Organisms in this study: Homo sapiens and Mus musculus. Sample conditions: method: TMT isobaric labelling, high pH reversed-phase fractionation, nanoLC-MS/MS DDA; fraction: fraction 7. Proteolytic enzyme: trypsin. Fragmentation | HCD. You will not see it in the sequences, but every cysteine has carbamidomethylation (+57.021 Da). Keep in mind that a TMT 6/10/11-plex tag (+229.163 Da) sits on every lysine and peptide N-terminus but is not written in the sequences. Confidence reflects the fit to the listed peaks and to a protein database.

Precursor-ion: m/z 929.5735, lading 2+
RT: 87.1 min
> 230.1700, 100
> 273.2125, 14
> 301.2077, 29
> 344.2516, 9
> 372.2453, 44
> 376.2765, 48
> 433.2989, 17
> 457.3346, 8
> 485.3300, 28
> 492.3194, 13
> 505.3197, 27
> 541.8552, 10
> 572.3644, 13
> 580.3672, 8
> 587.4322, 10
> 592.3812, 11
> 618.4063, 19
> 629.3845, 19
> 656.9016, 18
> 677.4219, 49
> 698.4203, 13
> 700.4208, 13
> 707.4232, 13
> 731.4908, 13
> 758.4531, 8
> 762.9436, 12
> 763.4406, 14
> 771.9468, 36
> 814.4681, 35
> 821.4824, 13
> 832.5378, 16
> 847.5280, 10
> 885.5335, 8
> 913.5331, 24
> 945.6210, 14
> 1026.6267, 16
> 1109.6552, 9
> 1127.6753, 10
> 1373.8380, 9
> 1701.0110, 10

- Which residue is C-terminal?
  Lysine (K).

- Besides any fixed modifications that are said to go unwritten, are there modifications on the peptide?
  None to report.

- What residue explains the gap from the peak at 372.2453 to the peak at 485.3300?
  The match is leucine or isoleucine (L/I): gap 113.0847, residue mass 113.0841.

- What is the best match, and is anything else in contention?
  AALSGANVLTLIEK
Certainty: 0.99
Competing matches: n/a

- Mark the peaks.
  y1 376.2765, y2 505.3197, y3 618.4063, y4 731.4908, y5 832.5378, y6 945.6210, y11 1373.8380, b1 301.2077, b2 372.2453, b3 485.3300, b4 572.3644, b5 629.3845, b6 700.4208, b7 814.4681, b8 913.5331, b9 1026.6267, b10 1127.6753, b10-H2O 1109.6552, a1 273.2125, a2 344.2516, a3 457.3346, a8 885.5335, whole tag 230.1700

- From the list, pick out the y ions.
  y1, y2, y3, y4, y5, y6 and y11.

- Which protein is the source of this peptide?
  Prolow-density lipoprotein receptor-related protein 1 (LRP1, Q07954, Homo sapiens), residues 2361 to 2374 (shared; other genes: 1).